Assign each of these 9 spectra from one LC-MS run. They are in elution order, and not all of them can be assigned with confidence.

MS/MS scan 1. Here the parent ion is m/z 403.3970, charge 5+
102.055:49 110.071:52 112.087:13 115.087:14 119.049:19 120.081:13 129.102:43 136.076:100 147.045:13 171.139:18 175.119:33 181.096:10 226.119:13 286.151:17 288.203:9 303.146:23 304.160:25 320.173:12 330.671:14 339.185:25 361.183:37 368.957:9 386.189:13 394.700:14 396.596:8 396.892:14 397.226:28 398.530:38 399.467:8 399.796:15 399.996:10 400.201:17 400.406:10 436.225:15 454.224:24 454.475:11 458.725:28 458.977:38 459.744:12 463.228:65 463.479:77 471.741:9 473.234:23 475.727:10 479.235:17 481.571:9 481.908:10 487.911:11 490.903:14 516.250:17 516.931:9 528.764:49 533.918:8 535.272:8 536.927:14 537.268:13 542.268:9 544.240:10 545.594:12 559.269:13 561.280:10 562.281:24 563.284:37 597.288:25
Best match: YREEELHNLRGDGT(-h2o)GER
Reliability: 0.55
Close rivals: YREEELHNLRGD(-h2o)GTGER (prob. 0.25)
The peaks do not settle the modification site.
Fragment matches (top candidate):
102.06,immonium E
110.07,immonium H
112.09,immonium R-NH3
136.08,immonium Y
175.12,y1
181.10,y3^2+
286.15,y2-H2O
303.15,b2-NH3
304.16,y2
320.17,b2
361.18,y3
398.53,y11^3+
399.80,p-H2O^5+
400.00,p-NH3^5+
400.20,p-NH3^5+ isotope
436.23,y12^3+
463.23,y9-NH3^2+
471.74,y9^2+
479.24,y13^3+
528.76,y10^2+
544.24,int(REEE)
597.29,y11^2+

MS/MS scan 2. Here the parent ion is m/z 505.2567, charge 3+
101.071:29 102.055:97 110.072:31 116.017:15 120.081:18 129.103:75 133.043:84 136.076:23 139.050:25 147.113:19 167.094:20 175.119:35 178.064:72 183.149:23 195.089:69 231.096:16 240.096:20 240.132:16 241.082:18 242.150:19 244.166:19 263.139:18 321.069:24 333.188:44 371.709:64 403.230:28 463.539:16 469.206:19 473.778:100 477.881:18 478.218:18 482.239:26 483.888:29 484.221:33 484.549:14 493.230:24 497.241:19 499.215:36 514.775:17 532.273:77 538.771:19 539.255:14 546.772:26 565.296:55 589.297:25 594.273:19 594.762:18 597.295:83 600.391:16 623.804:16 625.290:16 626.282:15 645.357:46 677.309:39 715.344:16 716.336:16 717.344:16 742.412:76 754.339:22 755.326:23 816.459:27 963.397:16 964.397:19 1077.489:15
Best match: QKQEEEPLEVQ(deam)R
Reliability: 0.90
Fragment matches:
101.07,a1
102.06,immonium E
120.08,b2-H2O^2+
175.12,y1
240.13,b2-NH3
371.71,y6^2+
403.23,y3
497.24,b4-NH3
532.27,y4
625.29,b5-H2O
626.28,b5-NH3
645.36,y5
742.41,y6
754.34,b6-H2O
755.33,b6-NH3

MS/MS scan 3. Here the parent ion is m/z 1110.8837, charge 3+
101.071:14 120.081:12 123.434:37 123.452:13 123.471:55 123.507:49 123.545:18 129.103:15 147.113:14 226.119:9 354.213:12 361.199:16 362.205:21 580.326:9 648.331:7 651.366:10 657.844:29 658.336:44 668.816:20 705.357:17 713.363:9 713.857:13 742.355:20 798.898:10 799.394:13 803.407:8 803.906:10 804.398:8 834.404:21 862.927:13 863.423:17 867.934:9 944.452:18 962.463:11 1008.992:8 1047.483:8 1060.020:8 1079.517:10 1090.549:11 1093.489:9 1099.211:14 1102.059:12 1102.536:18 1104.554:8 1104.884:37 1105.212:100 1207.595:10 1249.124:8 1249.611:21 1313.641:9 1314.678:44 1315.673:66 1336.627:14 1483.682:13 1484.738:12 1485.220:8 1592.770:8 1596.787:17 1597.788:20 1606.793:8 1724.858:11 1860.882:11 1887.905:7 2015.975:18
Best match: RFYLAGNQEQEFLQYQPQKQQ(deam)GGTQSQK
Reliability: 0.95
Close rivals: RFYLAGNQEQEFLQYQPQKQ(deam)QGGTQSQK (prob. 0.05)
The peaks do not settle the modification site.
Fragment matches (top candidate):
101.07,immonium Q
120.08,immonium F
129.10,y1-H2O
147.11,y1
226.12,int(QP)
354.21,int(PQK)
362.21,y3
580.33,b4
648.33,y6
651.37,b5
658.34,y12^2+
668.82,b11^2+
705.36,y7
713.36,y13-H2O^2+
713.86,y13-NH3^2+
742.36,b12^2+
798.90,b13^2+
799.39,b13^2+ isotope
803.91,y14^2+
834.40,y8
862.93,b14^2+
863.42,b14^2+ isotope
867.93,y15^2+
944.45,b15^2+
962.46,y9
1079.52,b9
1090.55,y10
1104.88,p-H2O^3+
1105.21,p-NH3^3+
1207.60,b10
1249.12,b20^2+
1313.64,b21^2+
1315.67,y12
1336.63,b11
1483.68,b12
1485.22,b25^2+
1592.77,b27^2+
1596.79,b13
1597.79,b13 isotope
1606.79,y14
1724.86,b14
1887.91,b15
2015.98,b16

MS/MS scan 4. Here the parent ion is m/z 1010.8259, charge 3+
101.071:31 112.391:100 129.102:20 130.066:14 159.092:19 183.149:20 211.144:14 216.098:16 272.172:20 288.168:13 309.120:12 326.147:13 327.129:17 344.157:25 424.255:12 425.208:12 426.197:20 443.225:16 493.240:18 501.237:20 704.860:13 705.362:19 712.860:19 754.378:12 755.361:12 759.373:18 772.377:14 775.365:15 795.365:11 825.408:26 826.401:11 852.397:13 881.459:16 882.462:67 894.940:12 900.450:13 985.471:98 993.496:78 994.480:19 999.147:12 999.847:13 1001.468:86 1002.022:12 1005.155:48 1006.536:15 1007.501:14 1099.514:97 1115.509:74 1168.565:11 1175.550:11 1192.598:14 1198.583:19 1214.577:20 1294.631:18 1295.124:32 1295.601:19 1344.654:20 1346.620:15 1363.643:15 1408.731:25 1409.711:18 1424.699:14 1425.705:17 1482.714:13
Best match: QSQVSELKYEGNWGPLVNP(ox)ESQQGSPR
Reliability: 0.40
Close rivals: QSQVSELKYEGNWGP(ox)LVNPESQQGSPR (prob. 0.20); QSQVSELKYEGNW(ox)GPLVNPESQQGSPR (prob. 0.05)
The peaks do not settle the modification site.
Fragment matches (top candidate):
101.07,a1
159.09,immonium W
183.15,int(PL-CO)
211.14,int(PL)
216.10,b2
272.17,y2
326.15,b3-H2O
327.13,b3-NH3
344.16,b3
424.26,int(PLVN)
425.21,b4-H2O
426.20,b4-NH3
443.23,b4
501.24,y9^2+
712.86,y13^2+
754.38,b7-H2O
755.36,b7-NH3
759.37,y7
772.38,b7
775.37,b13^2+
795.37,b14-NH3^2+
825.41,y15-H2O^2+
852.40,b15^2+
882.46,b8-H2O
1001.47,y9
1005.16,p-NH3^3+
1115.51,y10
1175.55,b10-NH3
1192.60,b10
1214.58,y11
1294.63,y23^2+
1295.12,y23^2+ isotope
1346.62,b12-NH3
1363.64,b12
1424.70,y13
1425.71,y13 isotope

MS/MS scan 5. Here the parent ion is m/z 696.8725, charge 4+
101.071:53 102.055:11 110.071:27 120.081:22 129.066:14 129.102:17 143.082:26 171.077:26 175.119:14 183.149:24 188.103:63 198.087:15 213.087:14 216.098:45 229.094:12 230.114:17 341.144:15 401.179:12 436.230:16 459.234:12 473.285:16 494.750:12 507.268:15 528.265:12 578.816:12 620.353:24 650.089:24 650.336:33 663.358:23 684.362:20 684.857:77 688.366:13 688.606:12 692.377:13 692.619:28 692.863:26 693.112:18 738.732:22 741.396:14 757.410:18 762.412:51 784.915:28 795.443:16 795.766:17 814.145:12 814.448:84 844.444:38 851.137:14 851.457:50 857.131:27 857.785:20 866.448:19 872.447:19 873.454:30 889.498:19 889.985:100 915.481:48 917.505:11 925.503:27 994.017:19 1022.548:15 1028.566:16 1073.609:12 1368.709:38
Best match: NTQGVAGLGHAPISLPN(deam)QLASHFGLQR
Reliability: 0.95
Fragment matches:
101.07,immonium Q
110.07,immonium H
120.08,immonium F
129.07,int(AG)
175.12,y1
188.10,a2
198.09,b2-H2O
213.09,int(PN(deam))
216.10,b2
230.11,int(TQ)
341.14,int(PN(deam)Q)
401.18,b4
459.23,b10-H2O^2+
473.29,y4
494.75,b11-H2O^2+
578.82,y10^2+
620.35,y5
684.86,y12^2+
692.62,p-NH3^4+
692.86,p-NH3^4+ isotope
693.11,p-NH3^4+ 2nd isotope
738.73,y21^3+
741.40,b8
757.41,y6
762.41,y22^3+
784.92,y14^2+
795.44,y23^3+
814.45,y24^3+
844.44,y7
857.13,y25^3+
889.99,y16^2+
915.48,y8
925.50,y17^2+
1022.55,y19^2+
1028.57,y9
1368.71,y12

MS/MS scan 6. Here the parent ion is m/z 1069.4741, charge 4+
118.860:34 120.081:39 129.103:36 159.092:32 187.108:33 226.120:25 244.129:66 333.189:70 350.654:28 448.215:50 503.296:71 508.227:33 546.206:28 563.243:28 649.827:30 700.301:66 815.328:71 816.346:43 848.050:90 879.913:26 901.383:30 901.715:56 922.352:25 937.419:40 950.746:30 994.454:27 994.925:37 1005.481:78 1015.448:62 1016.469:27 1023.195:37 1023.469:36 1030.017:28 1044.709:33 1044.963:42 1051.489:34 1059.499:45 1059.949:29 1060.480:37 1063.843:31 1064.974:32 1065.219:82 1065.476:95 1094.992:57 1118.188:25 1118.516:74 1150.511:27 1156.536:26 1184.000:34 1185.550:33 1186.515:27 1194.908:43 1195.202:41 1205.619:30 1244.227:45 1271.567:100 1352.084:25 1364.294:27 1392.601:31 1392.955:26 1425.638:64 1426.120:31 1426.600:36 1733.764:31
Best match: VSDDEFNN(deam)YKLVFC(cam)PQQAEDDKC(cam)GDIGISIDHDDGTR selected as M+1
Reliability: 0.90
Fragment matches:
120.08,immonium F
187.11,b2
226.12,int(PQ)
244.13,int(DK)
333.19,y3
350.65,y6^2+
448.22,y4
508.23,y9^2+
546.21,b5
563.24,y5
649.83,y12^2+
700.30,y6
815.33,y7
848.05,y23^3+
879.91,y16^2+
901.38,y24^3+
901.72,y24^3+ isotope
922.35,b8
937.42,y17^2+
994.93,y18^2+
1015.45,y9
1063.84,y28^3+
1064.97,p-NH3^4+
1065.22,p-NH3^4+ isotope
1065.48,p-NH3^4+ 2nd isotope
1094.99,y20^2+
1118.19,y29^3+
1118.52,y29^3+ isotope
1150.51,y21-NH3^2+
1156.54,y30^3+
1185.55,y11
1271.57,y23^2+
1425.64,b12

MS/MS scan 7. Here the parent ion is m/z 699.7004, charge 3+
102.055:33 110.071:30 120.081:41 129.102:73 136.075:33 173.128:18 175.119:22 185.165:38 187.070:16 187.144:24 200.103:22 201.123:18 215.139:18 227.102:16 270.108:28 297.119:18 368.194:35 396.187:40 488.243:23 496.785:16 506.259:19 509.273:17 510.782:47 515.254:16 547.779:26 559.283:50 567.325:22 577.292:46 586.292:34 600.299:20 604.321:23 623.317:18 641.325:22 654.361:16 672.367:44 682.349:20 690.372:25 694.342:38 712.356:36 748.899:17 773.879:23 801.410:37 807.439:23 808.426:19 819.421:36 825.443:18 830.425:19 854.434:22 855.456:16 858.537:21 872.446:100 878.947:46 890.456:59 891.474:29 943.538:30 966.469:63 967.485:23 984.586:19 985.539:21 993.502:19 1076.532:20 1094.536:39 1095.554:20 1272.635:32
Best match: no confident match

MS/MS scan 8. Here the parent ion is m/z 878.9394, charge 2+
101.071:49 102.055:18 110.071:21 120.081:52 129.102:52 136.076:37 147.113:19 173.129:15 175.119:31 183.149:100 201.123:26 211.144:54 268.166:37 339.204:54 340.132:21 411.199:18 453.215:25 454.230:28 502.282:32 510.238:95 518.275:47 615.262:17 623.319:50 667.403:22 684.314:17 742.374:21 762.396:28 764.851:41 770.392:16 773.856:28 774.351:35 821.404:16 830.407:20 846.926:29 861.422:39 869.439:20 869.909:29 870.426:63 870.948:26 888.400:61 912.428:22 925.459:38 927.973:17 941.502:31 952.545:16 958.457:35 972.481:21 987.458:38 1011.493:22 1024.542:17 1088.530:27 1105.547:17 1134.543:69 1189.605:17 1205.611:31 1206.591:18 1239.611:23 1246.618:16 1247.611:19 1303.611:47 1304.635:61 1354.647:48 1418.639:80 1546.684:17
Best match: unidentified

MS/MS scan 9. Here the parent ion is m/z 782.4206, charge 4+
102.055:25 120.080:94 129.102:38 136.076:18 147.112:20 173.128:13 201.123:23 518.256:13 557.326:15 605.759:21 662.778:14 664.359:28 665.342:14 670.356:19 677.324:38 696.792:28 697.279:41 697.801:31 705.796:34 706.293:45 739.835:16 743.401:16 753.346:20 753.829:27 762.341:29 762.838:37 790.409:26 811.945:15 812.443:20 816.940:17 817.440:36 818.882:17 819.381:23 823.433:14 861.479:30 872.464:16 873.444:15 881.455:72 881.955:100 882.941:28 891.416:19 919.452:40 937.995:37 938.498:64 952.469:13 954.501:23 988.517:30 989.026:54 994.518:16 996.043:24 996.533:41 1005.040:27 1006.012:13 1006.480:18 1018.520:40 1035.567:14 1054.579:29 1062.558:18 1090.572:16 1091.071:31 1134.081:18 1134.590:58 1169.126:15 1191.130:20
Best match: KPLDKATEGGREVLGAVGETVVEIGENMVK selected as M+1
Reliability: 0.90
Fragment matches:
102.06,immonium E
129.10,y1-H2O
147.11,y1
665.34,y12-H2O^2+
670.36,b20^3+
677.32,y6
790.41,y7
811.95,b16^2+
812.44,b16^2+ isotope
861.48,b17^2+
919.45,y8
954.50,b19^2+
996.04,b20-H2O^2+
996.53,b20-NH3^2+
1005.04,b20^2+
1018.52,y9
1054.58,b21^2+

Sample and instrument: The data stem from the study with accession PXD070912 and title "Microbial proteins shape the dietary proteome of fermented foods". Metaproteomic survey of 17 fermented foods, each analysed in triplicate, to measure how much microbial protein contributes to the food proteome. This subset holds three tempeh runs. Bead-beating lysis in 5% SDS, S-Trap digestion with trypsin, 1 µg peptides on 75 cm PepMap C18 nanoLC, 140 min gradient, Orbitrap Exploris 480 DDA top-15. The sample: material: tempeh; extract: SDS lysate, S-Trap tryptic peptides. Proteins were digested with trypsin. The instrument was Orbitrap Exploris 480, and the fragmentation method was HCD.